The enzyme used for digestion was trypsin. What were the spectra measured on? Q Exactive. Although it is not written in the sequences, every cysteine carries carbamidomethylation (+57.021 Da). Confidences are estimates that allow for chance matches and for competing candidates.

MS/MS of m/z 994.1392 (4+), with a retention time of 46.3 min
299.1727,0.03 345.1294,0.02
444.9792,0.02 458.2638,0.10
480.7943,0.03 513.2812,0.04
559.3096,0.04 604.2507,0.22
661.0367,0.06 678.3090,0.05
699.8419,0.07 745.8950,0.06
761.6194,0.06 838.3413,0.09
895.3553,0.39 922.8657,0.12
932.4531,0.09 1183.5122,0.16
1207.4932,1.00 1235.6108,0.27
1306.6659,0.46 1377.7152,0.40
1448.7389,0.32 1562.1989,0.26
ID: GGALCGGNLCCSQFGWCGSTPEYCSPSQGCQSQCR
Estimated confidence: uncertain
Fragment annotation: {"y5": 678.3090, "y6": 838.3413, "y7": 895.3553, "y10": 1207.4932, "y10(2+)": 604.2507, "b4": 299.1727}